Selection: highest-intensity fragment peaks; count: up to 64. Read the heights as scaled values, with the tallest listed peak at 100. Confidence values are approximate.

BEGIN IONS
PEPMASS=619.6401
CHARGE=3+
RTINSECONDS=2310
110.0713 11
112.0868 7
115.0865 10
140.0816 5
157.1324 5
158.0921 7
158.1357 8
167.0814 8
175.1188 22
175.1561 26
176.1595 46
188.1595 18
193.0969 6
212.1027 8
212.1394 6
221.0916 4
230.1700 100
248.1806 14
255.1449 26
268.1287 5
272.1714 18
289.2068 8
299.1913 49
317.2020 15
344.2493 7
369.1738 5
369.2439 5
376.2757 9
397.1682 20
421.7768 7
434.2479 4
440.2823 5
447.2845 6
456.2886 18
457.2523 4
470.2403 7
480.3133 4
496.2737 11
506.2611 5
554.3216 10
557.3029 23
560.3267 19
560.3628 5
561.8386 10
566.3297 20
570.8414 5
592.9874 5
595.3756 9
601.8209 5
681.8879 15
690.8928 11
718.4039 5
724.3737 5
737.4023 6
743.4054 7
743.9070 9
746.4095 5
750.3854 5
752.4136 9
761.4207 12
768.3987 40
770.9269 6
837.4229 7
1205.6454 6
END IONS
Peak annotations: imm(R-17) (112.0868), y1-17 (158.0921), y1 (175.1188), cleaved tag (230.1700), y2-17 (255.1449), y2 (272.1714), a1 (369.1738), b1 (397.1682), b5-98(2+) (496.2737), y5 (557.3029), b7-98(2+) (601.8209), y11-98(2+) (681.8879), y7-18 (750.3854), y7 (768.3987), y8-98 (837.4229)
Call: (tmt)-S(ph)PAK(tmt)S(ph)PNPSTPR 99%
Mods: a TMT 6/10/11-plex tag on the N-terminus, phosphorylation on S1, a TMT 6/10/11-plex tag on K4 and phosphorylation on S5 | Elemental formula: C68[13C]8H129N19[15N]2O28P2 | Theoretical neutral mass: 1855.9000 Da | Share of listed intensity explained: 39% | Bonds covered: 5 of 11 | Protein match: Ribosomal L1 domain-containing protein 1 (RSL1D1, O76021) | Protein positions: 392-403 | Measured neutral mass: 1855.898 Da

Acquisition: Species of origin: Homo sapiens. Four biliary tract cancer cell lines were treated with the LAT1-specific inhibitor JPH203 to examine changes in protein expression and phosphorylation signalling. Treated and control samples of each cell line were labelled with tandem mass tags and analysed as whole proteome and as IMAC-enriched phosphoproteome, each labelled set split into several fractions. Experimental condition: strain: KKU-100; material: biliary tract cancer cells; extract: IMAC phosphopeptide enrichment. Cleavage enzyme: trypsin. Instrument of acquisition: Q Exactive.